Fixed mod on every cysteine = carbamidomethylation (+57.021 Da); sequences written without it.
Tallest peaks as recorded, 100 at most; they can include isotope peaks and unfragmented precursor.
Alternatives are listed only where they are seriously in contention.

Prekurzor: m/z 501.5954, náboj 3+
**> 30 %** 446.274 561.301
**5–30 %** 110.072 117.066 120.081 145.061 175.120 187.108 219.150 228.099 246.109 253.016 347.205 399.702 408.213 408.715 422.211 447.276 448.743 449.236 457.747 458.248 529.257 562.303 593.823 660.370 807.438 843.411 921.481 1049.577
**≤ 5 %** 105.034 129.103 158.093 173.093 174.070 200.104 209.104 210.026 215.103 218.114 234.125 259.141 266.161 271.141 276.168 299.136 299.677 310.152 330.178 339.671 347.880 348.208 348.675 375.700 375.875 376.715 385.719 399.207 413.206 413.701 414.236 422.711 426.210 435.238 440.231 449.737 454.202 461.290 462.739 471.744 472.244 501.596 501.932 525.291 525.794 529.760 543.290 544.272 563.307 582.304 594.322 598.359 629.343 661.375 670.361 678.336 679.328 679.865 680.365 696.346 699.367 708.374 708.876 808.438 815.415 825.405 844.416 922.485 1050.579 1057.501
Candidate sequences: {"SGTAHKNFVDVATR": "99%"}
Calculated monoisotopic mass: 1501.7637 Da | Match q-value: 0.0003
Ion assignments: 110.072 immonium H, 117.066 a2, 120.081 immonium F, 145.061 b2, 158.093 y1-17, 173.093 int. TA, 175.120 y1, 187.108 int. VD-28, 209.104 int. AH, 215.103 int. VD, 218.114 a3, 228.099 b3-18, 246.109 b3, 259.141 y2-17, 266.161 int. HK, 276.168 y2, 299.136 b4-18, 310.152 int. TAH, 330.178 y3-17, 339.671 b7-18^2, 347.205 y3, 348.208 y3 isotope, 348.675 b7^2, 413.206 b8-18^2, 413.701 b8-17^2, 422.211 b8^2, 422.711 b8^2 isotope, 426.210 a5, 446.274 y4, 447.276 y4 isotope, 454.202 b5, 462.739 b9-18^2, 471.744 b9^2, 472.244 b9^2 isotope, 501.596 parent^3, 501.932 parent^3 isotope, 525.291 y9^2, 525.794 y9^2 isotope, 529.257 b10^2, 529.760 b10^2 isotope, 543.290 y5-18, 544.272 y5-17, 561.301 y5, 562.303 y5 isotope, 563.307 y5 2nd isotope, 582.304 b6, 593.823 y10^2, 594.322 y10^2 isotope, 629.343 y11^2, 660.370 y6, 661.375 y6 isotope, 678.336 b7-18, 679.865 y12^2, 680.365 y12^2 isotope, 696.346 b7, 699.367 y13-18^2, 708.374 y13^2, 708.876 y13^2 isotope, 807.438 y7, 808.438 y7 isotope, 815.415 a8, 825.405 b8-18, 843.411 b8, 844.416 b8 isotope, 921.481 y8, 922.485 y8 isotope, 1049.577 y9, 1050.579 y9 isotope, 1057.501 b10

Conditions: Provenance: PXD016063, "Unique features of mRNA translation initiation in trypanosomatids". Species listed for the study: Leishmania tarentolae and Trypanosoma cruzi strain CL Brener. The protease used was trypsin. MS instrument: Q Exactive.